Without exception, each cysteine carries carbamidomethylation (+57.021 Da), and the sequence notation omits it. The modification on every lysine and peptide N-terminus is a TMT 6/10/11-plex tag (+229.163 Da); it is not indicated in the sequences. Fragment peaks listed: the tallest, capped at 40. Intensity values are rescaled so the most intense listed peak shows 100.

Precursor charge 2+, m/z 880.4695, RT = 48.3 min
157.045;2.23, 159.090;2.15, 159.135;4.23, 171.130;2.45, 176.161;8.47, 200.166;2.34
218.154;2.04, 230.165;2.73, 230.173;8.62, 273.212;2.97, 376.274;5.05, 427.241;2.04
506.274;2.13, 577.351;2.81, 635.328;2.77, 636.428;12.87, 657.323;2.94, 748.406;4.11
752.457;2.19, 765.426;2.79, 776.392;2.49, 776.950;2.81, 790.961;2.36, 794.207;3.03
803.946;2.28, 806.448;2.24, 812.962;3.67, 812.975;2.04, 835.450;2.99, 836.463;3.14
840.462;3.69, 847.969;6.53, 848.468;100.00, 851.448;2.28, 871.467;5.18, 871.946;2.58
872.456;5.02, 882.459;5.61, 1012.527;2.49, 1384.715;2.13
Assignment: FEELNM[Oxidation]DLFK
Conf.: confident, 99%
PTMs: oxidation on M6 | Calculated monoisotopic mass: 1758.9268 Da | Error: -1.3 ppm | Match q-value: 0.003 | Neutral mass: 1758.924 Da
Interpreted peaks: 376.274 [y1 +K] | 636.428 [y3 +LF] | 1012.527 [y6 +NM[Oxidation]D] | 506.274 [b2 +FE] | 635.328 [b3 +E] | 748.406 [b4 +L] | 848.468 [precursor-CH4SO^2+] | 871.467 [precursor-H2O^2+] | 871.946 [precursor-NH3^2+]

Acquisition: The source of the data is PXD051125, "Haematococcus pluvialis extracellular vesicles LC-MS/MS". Recorded for this sample: organism: Haematococcus pluvialis; material: extracellular vesicles from culture medium; treatment: high light (350 µmol/m2/s) and sodium acetate (45 mM) stress; extract: exosome protein extraction kit, tryptic peptides; method: TMT labelling, HPLC fractionation, LC-MS/MS. Protease used: trypsin.